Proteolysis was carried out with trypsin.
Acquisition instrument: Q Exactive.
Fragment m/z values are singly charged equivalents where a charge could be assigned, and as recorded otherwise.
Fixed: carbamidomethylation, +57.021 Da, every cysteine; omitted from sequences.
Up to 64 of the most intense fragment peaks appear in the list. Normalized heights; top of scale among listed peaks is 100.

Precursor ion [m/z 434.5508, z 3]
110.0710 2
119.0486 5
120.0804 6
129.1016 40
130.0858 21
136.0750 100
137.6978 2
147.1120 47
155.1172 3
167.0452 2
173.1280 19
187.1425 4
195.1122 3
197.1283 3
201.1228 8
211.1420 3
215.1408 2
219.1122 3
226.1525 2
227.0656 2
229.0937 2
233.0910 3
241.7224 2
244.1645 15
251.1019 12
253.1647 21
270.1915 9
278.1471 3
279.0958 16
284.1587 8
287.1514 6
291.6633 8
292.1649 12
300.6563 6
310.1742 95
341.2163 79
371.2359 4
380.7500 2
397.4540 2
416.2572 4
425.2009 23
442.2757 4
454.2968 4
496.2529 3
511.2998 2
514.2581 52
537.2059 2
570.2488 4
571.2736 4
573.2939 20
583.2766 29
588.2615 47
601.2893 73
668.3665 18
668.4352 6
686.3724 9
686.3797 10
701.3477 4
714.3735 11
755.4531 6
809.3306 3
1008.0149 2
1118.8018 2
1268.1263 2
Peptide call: LREDSLYDYK (0.99)
Modifications: none; Calculated monoisotopic mass: 1300.6299 Da; Precursor error: +0.5 ppm; Backbone bonds with an ion: 7 of 9; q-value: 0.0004; Observed mass: 1300.631 Da; Order not fixed by the main ion series: L1-R2, E3-D4
Peak annotations: 136.0750: Imm-Y, 310.1742: y(2), 601.2893: b(5), 514.2581: b(4), 588.2615: y(4), 147.1120: y(1), 129.1016: y(1)-18, 583.2766: b(5)-18, 425.2009: y(3), 253.1647: b(2)-17, 130.0858: y(1)-17, 573.2939: a(5), 173.1280: int SL-28, 279.0958: int YD, 251.1019: int YD-28, 292.1649: y(2)-18, 714.3735: b(6), 686.3797: a(6), 270.1915: b(2), 201.1228: int SL, 701.3477: y(5), 371.2359: a(3), 570.2488: y(4)-18, 496.2529: b(4)-18